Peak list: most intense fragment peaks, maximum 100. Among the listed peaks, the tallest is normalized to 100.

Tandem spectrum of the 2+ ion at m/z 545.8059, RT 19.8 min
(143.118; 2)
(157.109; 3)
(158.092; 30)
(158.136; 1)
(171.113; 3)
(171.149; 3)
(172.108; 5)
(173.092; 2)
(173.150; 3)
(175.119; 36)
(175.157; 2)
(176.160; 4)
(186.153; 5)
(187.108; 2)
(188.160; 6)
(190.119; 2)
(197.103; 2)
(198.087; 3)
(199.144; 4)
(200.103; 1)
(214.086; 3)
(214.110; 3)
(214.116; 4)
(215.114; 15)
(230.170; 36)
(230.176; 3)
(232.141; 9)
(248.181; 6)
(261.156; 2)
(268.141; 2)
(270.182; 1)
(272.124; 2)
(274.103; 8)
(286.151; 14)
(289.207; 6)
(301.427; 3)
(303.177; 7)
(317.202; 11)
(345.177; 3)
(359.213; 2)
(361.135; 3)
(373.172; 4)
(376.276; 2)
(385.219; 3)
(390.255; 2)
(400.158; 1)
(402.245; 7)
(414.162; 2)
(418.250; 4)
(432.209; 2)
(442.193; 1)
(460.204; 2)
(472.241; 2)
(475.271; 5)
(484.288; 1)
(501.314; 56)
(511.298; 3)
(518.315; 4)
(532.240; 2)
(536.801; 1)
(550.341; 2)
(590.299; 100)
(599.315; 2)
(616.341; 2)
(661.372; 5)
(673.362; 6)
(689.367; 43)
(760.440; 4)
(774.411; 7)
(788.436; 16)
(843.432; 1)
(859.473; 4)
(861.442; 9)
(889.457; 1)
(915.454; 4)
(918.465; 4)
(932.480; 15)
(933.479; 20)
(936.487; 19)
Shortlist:
1) [+229.1629]-STGDVVAGR	firm
Modified residues: a TMT 6/10/11-plex tag on the N-terminus; Calculated mass: 1089.5981 Da; Mass error: -0.8 ppm; Share of listed intensity explained: 73%; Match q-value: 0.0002; Protein: Dipeptidyl peptidase 3 (Dpp3, Q99KK7); Protein positions: 630-638; Taxon: Mus musculus; Neutral mass: 1089.597 Da; Stretches of unproven order: none
Peaks accounted for: 143.118 [int VA-CO]; 157.109 [y1-H2O]; 158.092 [y1-NH3]; 171.113 [int VA]; 171.149 [int VV-CO]; 175.119 [y1]; 199.144 [int VV]; 215.114 [y2-NH3]; 230.170 [whole tag]; 232.141 [y2]; 270.182 [int VVA]; 272.124 [int GDV]; 274.103 [int TGD]; 286.151 [y3-NH3]; 289.207 [a1]; 303.177 [y3]; 317.202 [b1]; 373.172 [int TGDV]; 385.219 [y4-NH3]; 390.255 [a2]; 402.245 [y4]; 418.250 [b2]; 475.271 [b3]; 484.288 [y5-NH3]; 501.314 [y5]; 536.801 [prec-H2O++]; 590.299 [b4]; 599.315 [y6-NH3]; 616.341 [y6]; 661.372 [a5]; 673.362 [y7]; 689.367 [b5]; 760.440 [a6]; 774.411 [y8]; 788.436 [b6]; 859.473 [b7]

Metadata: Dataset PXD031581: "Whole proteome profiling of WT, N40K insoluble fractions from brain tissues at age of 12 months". Source organism: Mus musculus. The sample: run type: fraction series; material: hippocampus; time: 12 months of age; extract: RIPA-insoluble fraction (8 M urea, 2% SDS); tmt mix: wild type and N40K transgenic; fraction: 25. The proteins underwent trypsin digestion. MS2 spectra: HCD, acquired on Q Exactive HF.